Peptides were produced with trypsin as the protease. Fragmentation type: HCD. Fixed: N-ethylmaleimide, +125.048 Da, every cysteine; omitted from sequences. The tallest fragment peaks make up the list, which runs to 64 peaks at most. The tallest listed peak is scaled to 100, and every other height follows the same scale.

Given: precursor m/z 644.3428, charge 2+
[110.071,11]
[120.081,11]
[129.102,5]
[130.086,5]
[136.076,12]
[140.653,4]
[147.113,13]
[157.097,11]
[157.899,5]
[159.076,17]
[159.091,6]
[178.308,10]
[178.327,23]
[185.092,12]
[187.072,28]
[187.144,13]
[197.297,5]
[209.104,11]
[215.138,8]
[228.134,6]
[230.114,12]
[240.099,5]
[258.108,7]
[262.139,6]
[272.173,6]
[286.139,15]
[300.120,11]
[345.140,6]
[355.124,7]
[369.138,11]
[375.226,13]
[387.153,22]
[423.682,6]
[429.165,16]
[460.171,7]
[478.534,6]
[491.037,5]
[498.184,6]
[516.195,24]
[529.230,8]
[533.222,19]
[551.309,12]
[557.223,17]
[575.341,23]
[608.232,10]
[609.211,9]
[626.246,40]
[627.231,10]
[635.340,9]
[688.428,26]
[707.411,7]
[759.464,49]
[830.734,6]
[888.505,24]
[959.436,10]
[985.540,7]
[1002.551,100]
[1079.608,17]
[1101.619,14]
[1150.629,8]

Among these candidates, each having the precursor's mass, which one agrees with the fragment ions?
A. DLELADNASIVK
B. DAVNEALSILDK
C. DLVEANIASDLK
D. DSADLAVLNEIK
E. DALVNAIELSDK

B
The number of matched b and y ions is 1 for A, 13 for B, 2 for C, 1 for D and 5 for E.

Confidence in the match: very strong, 99%
Matched peaks:
147.113: y1
262.139: y2
375.226: y3
575.341: y5
688.428: y6
759.464: y7
888.505: y8
1002.551: y9
1101.619: y10
551.309: y10^2+
187.072: b2
286.139: b3
529.230: b5
129.102: y1-H2O
130.086: y1-NH3
159.076: a2
635.340: precursor-H2O^2+